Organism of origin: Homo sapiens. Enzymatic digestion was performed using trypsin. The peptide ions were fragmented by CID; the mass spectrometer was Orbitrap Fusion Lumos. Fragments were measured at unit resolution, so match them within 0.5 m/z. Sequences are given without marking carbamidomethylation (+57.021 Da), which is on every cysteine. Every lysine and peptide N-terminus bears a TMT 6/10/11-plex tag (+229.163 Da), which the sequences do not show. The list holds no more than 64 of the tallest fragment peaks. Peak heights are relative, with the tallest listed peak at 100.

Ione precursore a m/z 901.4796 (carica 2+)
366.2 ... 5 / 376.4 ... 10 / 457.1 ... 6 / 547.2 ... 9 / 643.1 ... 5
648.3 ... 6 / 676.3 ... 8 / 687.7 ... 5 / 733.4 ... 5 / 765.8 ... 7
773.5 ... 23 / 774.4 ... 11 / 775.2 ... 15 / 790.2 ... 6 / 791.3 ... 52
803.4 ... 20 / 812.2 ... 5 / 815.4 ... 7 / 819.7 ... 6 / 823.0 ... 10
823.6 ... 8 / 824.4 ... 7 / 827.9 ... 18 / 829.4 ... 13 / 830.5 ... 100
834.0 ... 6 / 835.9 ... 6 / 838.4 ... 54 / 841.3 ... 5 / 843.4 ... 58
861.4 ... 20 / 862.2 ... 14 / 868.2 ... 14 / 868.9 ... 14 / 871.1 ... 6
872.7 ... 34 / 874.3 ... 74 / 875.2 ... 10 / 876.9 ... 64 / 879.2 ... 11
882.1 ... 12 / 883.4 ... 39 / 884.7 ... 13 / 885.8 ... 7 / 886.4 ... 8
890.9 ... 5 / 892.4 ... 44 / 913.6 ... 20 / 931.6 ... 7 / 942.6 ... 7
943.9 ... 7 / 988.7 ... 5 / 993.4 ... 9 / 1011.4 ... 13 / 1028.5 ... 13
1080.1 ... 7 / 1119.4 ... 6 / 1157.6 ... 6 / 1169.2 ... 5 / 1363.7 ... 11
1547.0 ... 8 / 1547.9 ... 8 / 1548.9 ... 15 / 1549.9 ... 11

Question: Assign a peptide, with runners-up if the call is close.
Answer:
  TSEEDT(+79.97)PKK: 99%

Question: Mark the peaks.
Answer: y3 = 830.5, b6-98 = 874.3, b5 = 791.3, p-18^2 = 892.4, b5-18 = 773.5, y4-98 = 913.6, y5-98 = 1028.5, y4 = 1011.4, b5-18 13C = 774.4, b6-98 13C = 875.2, y1 = 376.4, b3 = 547.2, y4-18 = 993.4, b4 = 676.3, a4 = 648.3, y6-98 = 1157.6, y2 = 733.4

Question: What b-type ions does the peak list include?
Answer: b3, b4 and b5.